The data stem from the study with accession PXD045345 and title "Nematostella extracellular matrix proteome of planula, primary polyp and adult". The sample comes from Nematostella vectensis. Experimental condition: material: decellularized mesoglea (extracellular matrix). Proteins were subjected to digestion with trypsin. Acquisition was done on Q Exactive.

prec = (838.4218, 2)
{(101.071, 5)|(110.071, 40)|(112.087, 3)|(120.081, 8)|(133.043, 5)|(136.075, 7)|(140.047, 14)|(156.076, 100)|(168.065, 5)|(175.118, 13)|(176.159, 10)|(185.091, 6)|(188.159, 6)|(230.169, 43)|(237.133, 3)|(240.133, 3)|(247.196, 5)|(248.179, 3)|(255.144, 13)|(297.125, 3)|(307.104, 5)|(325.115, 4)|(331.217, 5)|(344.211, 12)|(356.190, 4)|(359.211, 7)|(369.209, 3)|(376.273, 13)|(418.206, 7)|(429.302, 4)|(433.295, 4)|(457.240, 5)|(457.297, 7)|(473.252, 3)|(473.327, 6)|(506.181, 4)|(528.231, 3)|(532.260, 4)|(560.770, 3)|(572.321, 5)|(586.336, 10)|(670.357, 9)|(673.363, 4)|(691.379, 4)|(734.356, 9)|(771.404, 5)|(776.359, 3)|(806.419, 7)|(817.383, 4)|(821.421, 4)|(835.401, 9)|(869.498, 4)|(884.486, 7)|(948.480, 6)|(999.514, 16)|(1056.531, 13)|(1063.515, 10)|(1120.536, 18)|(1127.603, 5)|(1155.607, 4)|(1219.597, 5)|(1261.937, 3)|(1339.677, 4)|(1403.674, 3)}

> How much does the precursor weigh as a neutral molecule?
1674.829 Da, obtained as 2 × (m/z − 1.00728).

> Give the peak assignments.
110.071 immonium H
156.076 y1
230.169 cleaved tag
237.133 y2-18
255.144 y2
331.217 a1
356.190 y3
359.211 b1
457.240 y4
670.357 b4-64
734.356 b4
771.404 b5-64
806.419 precursor-64^2
817.383 b5-18
835.401 b5
884.486 b6-64
948.480 b6
999.514 b7-64
1056.531 b8-64
1063.515 b7
1120.536 b8
1155.607 b9-64
1219.597 b9
1403.674 b11-18

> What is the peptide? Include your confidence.
[TMT6plex]-EM[Oxidation]LDTIDGVTTVH
Chance of being right: 99%

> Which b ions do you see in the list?
b1, b4, b5, b6, b7, b8 and b9.

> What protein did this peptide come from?
26S proteasome non-ATPase regulatory subunit 13 (NEMVEDRAFT_v1g79078, A7RF73), residues 140 to 152.